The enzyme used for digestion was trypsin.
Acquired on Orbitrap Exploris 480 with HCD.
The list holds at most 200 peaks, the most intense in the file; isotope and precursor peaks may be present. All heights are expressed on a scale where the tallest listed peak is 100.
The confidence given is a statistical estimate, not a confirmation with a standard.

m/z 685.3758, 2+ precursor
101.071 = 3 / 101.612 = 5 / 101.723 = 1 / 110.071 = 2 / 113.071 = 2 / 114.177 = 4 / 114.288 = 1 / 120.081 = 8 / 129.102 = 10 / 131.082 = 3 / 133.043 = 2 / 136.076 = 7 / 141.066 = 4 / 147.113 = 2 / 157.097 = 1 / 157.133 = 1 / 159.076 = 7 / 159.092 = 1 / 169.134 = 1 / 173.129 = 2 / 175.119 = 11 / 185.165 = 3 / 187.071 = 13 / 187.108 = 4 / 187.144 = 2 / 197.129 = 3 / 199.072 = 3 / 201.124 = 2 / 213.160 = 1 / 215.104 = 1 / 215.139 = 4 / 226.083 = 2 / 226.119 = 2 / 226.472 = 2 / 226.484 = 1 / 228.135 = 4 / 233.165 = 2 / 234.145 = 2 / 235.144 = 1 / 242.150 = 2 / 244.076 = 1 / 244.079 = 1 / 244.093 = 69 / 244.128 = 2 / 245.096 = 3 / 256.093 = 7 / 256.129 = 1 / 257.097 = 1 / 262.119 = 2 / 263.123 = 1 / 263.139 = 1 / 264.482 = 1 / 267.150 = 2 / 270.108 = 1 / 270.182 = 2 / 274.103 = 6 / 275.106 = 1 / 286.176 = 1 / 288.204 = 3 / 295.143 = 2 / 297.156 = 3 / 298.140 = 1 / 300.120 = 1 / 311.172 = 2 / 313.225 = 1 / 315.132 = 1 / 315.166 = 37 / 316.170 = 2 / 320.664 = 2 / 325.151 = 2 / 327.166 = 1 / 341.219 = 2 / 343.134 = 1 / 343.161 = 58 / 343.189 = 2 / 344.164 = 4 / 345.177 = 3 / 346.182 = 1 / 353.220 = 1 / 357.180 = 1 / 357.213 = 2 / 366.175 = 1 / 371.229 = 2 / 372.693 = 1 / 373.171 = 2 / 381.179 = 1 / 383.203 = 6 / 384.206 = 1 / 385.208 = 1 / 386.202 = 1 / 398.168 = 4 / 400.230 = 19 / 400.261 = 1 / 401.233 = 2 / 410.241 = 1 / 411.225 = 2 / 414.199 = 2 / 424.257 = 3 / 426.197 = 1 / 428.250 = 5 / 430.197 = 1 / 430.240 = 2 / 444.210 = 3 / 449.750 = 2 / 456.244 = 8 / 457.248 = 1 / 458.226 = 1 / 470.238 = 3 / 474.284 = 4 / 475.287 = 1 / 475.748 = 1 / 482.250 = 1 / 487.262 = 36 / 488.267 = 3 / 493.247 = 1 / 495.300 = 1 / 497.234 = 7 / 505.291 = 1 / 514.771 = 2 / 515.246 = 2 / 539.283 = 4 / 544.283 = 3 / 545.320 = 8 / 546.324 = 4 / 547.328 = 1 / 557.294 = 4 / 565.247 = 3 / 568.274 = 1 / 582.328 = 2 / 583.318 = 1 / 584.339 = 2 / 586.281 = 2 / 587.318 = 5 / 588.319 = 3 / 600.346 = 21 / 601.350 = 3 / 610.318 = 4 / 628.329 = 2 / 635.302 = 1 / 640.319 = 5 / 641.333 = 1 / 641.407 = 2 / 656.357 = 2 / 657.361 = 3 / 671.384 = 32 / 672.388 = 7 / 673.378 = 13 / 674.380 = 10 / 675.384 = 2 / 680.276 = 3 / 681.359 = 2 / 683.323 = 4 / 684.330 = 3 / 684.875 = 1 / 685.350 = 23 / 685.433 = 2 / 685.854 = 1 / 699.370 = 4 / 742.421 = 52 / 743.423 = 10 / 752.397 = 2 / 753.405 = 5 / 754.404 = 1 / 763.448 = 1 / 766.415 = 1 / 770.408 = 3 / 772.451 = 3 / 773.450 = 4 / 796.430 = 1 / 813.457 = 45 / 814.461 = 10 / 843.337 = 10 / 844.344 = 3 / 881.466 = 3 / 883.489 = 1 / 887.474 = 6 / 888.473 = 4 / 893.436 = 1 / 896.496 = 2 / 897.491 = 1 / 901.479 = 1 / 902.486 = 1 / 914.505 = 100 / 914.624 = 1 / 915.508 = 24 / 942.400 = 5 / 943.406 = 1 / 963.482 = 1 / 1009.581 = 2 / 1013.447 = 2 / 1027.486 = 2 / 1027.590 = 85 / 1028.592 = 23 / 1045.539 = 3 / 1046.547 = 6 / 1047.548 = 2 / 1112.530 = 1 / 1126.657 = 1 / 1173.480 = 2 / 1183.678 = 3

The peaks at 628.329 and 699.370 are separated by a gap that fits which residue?
The gap equals 71.041 and corresponds to alanine (A), which has a residue mass of 71.037.

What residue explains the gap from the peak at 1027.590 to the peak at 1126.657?
The spacing comes out at 99.067. That corresponds to valine (V), residue mass 99.068.

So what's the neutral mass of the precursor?
It is 1368.737 Da, since (m/z − 1.00728) × 2 gives that value.

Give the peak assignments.
175.12 y1 +R, 400.23 y3 +PQ, 487.26 y4 +S, 600.35 y5 +L, 671.38 y6 +A, 742.42 y7 +A, 813.46 y8 +A, 914.51 y9 +T, 1027.59 y10 +I, 1126.66 y11 +V, 1183.68 y12 +G, 187.07 b2 +DA, 244.09 b3 +G, 343.16 b4 +V, 456.24 b5 +I, 557.29 b6 +T, 628.33 b7 +A, 699.37 b8 +A, 770.41 b9 +A, 883.49 b10 +L, 383.20 y3-17, 470.24 y4-17, 583.32 y5-17, 796.43 y8-17, 896.50 y9-18, 1009.58 y10-18, 505.29 y10-18^2+, 226.08 b3-18, 325.15 b4-18, 539.28 b6-18, 610.32 b7-18, 681.36 b8-18, 752.40 b9-18, 159.08 a2, 315.17 a4, 428.25 a5, 129.10 internal GV-28, 157.10 internal GV, 173.13 internal LS-28, 185.17 internal VI-28, 187.14 internal IT-28, 197.13 internal IT-18, 201.12 internal LS, 213.16 internal VI, 215.14 internal IT, 226.12 internal PQ, 228.14 internal AGV, 244.13 internal TAA, 270.18 internal GVI, 286.18 internal ITA, 341.22 internal AGVI, 357.21 internal ITAA, 371.23 internal GVIT, 101.07 Q immonium, 245.10 b3 isotope, 316.17 a4 isotope, 344.16 b4 isotope, 384.21 y3-17 isotope, 401.23 y3 isotope, 457.25 b5 isotope, 488.27 y4 isotope, 601.35 y5 isotope, 672.39 y6 isotope, 743.42 y7 isotope, 814.46 y8 isotope, 897.49 y9-18 isotope, 915.51 y9 isotope, 1028.59 y10 isotope

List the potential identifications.
DAGVITAAALSPQR
Certainty: 99%
Other candidates: none in contention

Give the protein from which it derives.
GuaB3 family IMP dehydrogenase-related protein (FRZ02_25025, A0ABY3GSM4, Streptomyces albidoflavus), residues 130 to 143 (shared; other genes: 1).

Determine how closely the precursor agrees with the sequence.
The computed m/z is 685.3753; the error is therefore +0.7 ppm.